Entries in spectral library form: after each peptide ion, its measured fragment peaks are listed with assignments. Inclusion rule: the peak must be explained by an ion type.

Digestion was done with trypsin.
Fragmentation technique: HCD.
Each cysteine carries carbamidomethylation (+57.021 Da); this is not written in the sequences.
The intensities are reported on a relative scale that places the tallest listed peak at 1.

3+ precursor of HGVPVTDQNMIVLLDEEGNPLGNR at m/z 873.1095
185.1648/0.085 "int(IV-CO)"
195.0883/0.165 "b2"
197.1294/0.092 "int(VP)"
201.1228/0.073 "int(VT)"
213.1594/0.141 "int(IV)"
243.1103/0.077 "int(QN)"
245.0771/0.126 "int(DE)"
276.1443/0.100 "b3-H2O"
289.1635/0.114 "y2"
294.1572/0.172 "b3"
346.1842/0.346 "y3"
459.2681/0.119 "y4"
465.7260/0.093 "b9-H2O^2"
474.7303/0.506 "b9^2"
490.2788/0.284 "b5"
540.2501/0.765 "b10^2"
556.3208/0.855 "y5"
591.3268/0.120 "b6"
596.7930/0.373 "b11^2"
646.3264/0.219 "b12^2"
655.3069/0.092 "int(PVTDQN)"
670.3674/0.287 "y6"
702.8711/0.081 "b13^2"
706.3521/0.117 "b7"
727.3868/0.733 "y7"
834.4108/0.157 "b8"
856.4287/0.392 "y8"
931.4309/0.087 "b9-NH3"
948.4540/0.768 "b9"
967.4627/0.124 "y9-H2O"
985.4731/0.467 "y9"
1079.4917/0.809 "b10"
1083.4688/0.108 "y10-NH3"
1100.4982/1.000 "y10"
1164.5820/0.103 "a11"
1192.5758/0.542 "b11"
1213.5842/0.520 "y11"
1291.6489/0.322 "b12"
1292.6433/0.323 "b12+i"
1326.6682/0.286 "y12"
1404.7246/0.207 "b13"
1425.7456/0.245 "y13"
1426.7484/0.253 "y13+i"
Estimated confidence: secure

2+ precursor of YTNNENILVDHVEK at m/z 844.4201
129.1025/0.175 "y1-H2O"
130.0862/0.096 "y1-NH3"
136.0759/0.836 "imm(Y)"
147.1131/0.201 "y1"
216.0984/0.134 "int(TN)"
229.0941/0.197 "int(NN)"
237.1216/0.314 "a2"
244.0929/0.135 "int(NE)"
247.1078/0.148 "b2-H2O"
253.0931/0.151 "int(DH)"
258.1445/0.224 "y2-H2O"
265.1182/0.222 "b2"
276.1559/0.164 "y2"
352.1618/0.295 "int(VDH)"
358.1364/0.177 "int(NNE)"
375.2226/0.185 "y3"
451.2323/0.116 "int(VDHV)"
465.2457/0.103 "int(LVDH)"
481.2050/0.114 "int(DHVE)"
512.2828/0.625 "y4"
605.2248/0.102 "b5-NH3"
609.2973/0.102 "y5-H2O"
622.2461/0.156 "b5"
627.3109/0.491 "y5"
712.3640/0.108 "y12^2"
719.2606/0.102 "b6-NH3"
726.3805/0.551 "y6"
832.3495/0.119 "b7-NH3"
835.9036/0.179 "precursor-NH3^2"
839.4622/1.000 "y7"
952.5536/0.218 "y8"
1066.5897/0.476 "y9"
1195.6295/0.218 "y10"
1309.6820/0.185 "y11"
1423.7173/0.191 "y12"
Estimated confidence: secure